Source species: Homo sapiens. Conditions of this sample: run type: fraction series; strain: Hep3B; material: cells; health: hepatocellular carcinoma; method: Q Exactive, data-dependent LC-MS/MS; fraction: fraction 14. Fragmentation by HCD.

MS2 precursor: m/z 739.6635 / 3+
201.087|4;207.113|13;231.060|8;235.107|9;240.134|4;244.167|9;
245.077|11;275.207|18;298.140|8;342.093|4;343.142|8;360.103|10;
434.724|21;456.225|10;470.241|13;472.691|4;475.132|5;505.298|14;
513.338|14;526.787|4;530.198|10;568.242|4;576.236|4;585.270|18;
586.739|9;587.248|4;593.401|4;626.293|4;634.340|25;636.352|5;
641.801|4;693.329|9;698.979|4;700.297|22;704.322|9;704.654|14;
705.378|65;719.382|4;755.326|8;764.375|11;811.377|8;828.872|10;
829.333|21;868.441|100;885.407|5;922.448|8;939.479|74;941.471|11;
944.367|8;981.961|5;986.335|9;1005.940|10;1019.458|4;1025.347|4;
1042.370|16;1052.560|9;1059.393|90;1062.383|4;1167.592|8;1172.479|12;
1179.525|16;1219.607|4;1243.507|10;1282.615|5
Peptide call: [Acetyl]-MQM[Oxidation]LEDEDDLAYAETEKK
Certainty: more likely than not
Not ruled out: [Acetyl]-M[Oxidation]QMLEDEDDLAYAETEKK (less likely)
The peaks do not settle the modification site.
Source protein: Cytoplasmic dynein 1 heavy chain 1 (DYNC1H1, Q14204)
Position in protein: 4346-4363
Species: Homo sapiens
Annotated peaks (best match): 201.09 = int(AE) | 207.11 = int(AY-CO) | 231.06 = int(DD) | 235.11 = int(AY) | 245.08 = int(ED) | 275.21 = y2+ | 342.09 = int(DED-H2O) | 360.10 = int(DED) | 434.72 = y7++ | 470.24 = y8++ | 475.13 = int(DEDD) | 505.30 = y4+ | 526.79 = y9++ | 634.34 = y5+ | 705.38 = y6+ | 755.33 = y13-NH3++ | 868.44 = y7+ | 922.45 = y8-NH3+ | 939.48 = y8+ | 1052.56 = y9+ | 1167.59 = y10+ | 1282.62 = y11+